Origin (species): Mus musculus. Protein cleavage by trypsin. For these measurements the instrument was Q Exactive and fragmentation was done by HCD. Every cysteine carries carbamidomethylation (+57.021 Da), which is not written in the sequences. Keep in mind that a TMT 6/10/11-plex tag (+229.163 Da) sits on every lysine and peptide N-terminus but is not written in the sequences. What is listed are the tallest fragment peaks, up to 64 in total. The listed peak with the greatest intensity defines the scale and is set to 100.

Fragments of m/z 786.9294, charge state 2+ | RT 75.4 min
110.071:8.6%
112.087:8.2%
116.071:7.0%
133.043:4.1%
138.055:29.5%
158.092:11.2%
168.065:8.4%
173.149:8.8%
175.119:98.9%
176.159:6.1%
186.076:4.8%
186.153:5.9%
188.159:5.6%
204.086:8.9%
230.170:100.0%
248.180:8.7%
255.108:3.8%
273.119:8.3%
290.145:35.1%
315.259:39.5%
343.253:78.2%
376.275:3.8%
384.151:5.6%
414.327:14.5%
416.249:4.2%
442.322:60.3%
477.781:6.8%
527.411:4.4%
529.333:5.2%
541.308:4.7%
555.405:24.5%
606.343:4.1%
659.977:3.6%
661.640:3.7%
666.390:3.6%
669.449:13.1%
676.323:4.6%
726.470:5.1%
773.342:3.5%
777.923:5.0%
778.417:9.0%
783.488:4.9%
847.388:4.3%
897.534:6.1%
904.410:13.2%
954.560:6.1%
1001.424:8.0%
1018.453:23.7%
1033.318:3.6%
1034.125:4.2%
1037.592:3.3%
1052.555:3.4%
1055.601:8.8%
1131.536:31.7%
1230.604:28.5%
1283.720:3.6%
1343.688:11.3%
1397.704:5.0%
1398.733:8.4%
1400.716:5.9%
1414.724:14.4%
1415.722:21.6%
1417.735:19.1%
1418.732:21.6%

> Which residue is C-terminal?
Arginine, symbol R.

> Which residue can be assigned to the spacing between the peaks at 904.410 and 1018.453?
A gap of 114.043 fits asparagine (N), residue mass 114.043.

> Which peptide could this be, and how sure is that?
LVINGGNGTVEDR
Posterior probability: 0.99
Not ruled out: n/a

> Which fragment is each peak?
175.12 = y(1) | 290.15 = y(2) | 676.32 = y(6) | 847.39 = y(8) | 904.41 = y(9) | 1018.45 = y(10) | 1131.54 = y(11) | 1230.60 = y(12) | 343.25 = b(1) | 442.32 = b(2) | 555.41 = b(3) | 669.45 = b(4) | 726.47 = b(5) | 783.49 = b(6) | 897.53 = b(7) | 954.56 = b(8) | 1055.60 = b(9) | 1283.72 = b(11) | 1398.73 = b(12) | 158.09 = y(1)-NH3 | 273.12 = y(2)-NH3 | 773.34 = y(7)-NH3 | 1001.42 = y(10)-NH3 | 1037.59 = b(9)-H2O | 315.26 = a(1) | 414.33 = a(2) | 527.41 = a(3) | 777.92 = prec-H2O++ | 778.42 = prec-NH3++ | 112.09 = immonium R-NH3 | 230.17 = cleaved tag

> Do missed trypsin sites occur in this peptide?
None.